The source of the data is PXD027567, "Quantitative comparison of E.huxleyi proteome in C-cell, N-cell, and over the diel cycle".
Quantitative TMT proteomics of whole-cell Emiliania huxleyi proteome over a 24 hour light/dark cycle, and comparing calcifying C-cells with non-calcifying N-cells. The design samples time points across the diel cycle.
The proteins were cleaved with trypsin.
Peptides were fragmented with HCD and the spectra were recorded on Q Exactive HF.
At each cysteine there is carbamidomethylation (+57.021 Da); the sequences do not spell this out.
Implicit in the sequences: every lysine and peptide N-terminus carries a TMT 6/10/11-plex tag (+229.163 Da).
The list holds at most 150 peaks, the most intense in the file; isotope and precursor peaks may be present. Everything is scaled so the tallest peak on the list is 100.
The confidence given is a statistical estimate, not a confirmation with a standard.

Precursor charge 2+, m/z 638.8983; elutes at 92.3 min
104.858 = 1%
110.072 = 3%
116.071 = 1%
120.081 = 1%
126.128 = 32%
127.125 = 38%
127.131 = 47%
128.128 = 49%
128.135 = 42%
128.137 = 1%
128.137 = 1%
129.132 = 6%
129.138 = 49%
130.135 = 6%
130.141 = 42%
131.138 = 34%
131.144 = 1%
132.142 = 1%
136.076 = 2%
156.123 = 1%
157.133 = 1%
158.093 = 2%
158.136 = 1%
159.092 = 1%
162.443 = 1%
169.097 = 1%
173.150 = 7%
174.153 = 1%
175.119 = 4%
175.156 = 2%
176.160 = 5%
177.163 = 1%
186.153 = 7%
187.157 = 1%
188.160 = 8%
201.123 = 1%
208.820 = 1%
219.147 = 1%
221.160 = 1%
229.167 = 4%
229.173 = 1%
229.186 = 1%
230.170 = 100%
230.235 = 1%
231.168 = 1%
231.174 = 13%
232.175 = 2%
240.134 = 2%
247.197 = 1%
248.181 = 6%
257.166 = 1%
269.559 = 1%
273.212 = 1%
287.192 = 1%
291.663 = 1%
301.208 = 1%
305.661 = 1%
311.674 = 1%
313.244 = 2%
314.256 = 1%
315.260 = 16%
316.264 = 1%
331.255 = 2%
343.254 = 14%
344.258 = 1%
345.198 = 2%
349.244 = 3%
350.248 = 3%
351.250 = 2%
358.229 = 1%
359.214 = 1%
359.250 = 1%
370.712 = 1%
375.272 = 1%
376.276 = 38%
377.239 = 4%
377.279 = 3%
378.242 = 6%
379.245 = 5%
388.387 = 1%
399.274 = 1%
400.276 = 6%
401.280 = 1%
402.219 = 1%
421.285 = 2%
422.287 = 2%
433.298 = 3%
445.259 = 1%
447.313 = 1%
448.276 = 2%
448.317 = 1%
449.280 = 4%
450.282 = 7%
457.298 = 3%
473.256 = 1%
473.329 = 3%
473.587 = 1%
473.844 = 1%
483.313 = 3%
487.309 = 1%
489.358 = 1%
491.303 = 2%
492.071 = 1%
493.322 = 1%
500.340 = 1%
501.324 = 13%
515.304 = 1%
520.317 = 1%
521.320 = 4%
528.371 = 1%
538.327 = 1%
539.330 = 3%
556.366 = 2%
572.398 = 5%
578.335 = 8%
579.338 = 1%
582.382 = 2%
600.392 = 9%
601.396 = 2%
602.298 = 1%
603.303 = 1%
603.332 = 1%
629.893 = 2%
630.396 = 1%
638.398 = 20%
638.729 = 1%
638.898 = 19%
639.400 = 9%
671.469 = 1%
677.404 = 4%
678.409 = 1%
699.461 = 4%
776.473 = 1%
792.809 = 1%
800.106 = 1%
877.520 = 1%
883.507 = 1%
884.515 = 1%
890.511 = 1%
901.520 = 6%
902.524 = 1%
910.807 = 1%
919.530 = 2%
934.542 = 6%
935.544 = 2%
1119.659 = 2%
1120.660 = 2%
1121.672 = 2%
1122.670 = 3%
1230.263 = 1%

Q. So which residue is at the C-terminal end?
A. The residue is lysine (K).

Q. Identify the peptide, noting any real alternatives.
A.
  IGTVVSDK (0.99)

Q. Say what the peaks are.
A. 376.276 (y1 +K), 491.303 (y2 +D), 578.335 (y3 +S), 677.404 (y4 +V), 776.473 (y5 +V), 877.520 (y6 +T), 934.542 (y7 +G), 343.254 (b1 +I), 400.276 (b2 +G), 501.324 (b3 +T), 600.392 (b4 +V), 699.461 (b5 +V), 901.520 (b7 +SD), 359.250 (y1-NH3), 483.313 (b3-H2O), 582.382 (b4-H2O), 883.507 (b7-H2O), 315.260 (a1), 473.329 (a3), 572.398 (a4), 671.469 (a5), 629.893 (precursor-H2O²⁺), 638.898 (precursor²⁺), 230.170 (intact tag), 126.128 (reporter ion), 127.125 (reporter ion), 127.131 (reporter ion), 128.128 (reporter ion), 128.135 (reporter ion), 128.137 (reporter ion), 128.137 (reporter ion), 129.132 (reporter ion), 129.138 (reporter ion), 130.135 (reporter ion), 130.141 (reporter ion), 131.138 (reporter ion), 131.144 (reporter ion), 132.142 (reporter ion iso1), 231.174 (intact tag iso1), 232.175 (intact tag iso2), 316.264 (a1 iso1), 344.258 (b1 iso1), 377.279 (y1 iso1), 401.280 (b2 iso1), 579.338 (y3 iso1), 601.396 (b4 iso1), 630.396 (precursor-H2O²⁺ iso1), 639.400 (precursor²⁺ iso1), 678.409 (y4 iso1), 884.515 (b7-H2O iso1), 902.524 (b7 iso1), 935.544 (y7 iso1)

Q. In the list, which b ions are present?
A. b1, b2, b3, b4, b5 and b7.

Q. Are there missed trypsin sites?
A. Zero.